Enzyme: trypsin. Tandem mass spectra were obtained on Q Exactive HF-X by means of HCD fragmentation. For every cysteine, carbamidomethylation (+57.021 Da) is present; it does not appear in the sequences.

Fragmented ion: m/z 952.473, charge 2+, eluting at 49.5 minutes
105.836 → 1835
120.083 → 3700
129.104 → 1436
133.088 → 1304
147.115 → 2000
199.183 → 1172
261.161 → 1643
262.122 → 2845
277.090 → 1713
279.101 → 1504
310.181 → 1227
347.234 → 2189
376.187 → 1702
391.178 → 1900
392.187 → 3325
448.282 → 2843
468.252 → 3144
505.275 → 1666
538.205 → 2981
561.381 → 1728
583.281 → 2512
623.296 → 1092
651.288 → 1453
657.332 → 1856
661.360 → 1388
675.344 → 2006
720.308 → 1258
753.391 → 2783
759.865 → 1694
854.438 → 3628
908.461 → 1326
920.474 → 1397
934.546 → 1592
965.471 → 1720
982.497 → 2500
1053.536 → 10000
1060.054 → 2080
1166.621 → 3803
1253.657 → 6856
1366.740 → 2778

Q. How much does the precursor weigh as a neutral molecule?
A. Multiplying (m/z − 1.00728) by 2 gives a neutral mass of 1902.931 Da.

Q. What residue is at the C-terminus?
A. Lysine, K.

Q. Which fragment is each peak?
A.
  120.08 immonium F
  129.10 y1-H2O
  147.12 y1
  262.12 b2
  277.09 int EM[+15.9949]
  310.18 y2
  468.25 y4
  538.21 b4
  583.28 y5
  623.30 a5
  651.29 b5
  720.31 b6-H2O
  753.39 y7
  854.44 y8
  920.47 parent-CH4SO^2+
  965.47 y9-NH3
  982.50 y9
  1053.54 y10
  1166.62 y11
  1253.66 y12
  1366.74 y13

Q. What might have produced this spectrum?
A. FNEM[+15.9949]LSIAQTGIDGTYK
Reliability: 99%

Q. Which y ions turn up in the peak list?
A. y1, y2, y4, y5, y7, y8, y9, y10, y11, y12 and y13.

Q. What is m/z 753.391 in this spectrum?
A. It is y7 at m/z 753.391: the last 7 residues (GIDGTYK), charge 1+.

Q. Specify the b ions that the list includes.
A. b2, b4 and b5.

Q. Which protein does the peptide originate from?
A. Cell envelope-related function transcriptional attenuator common domain-containing protein (CKN69_00300, A0A5F0MH90, Carnobacterium divergens), residues 278 to 294 (shared; other genes: 1).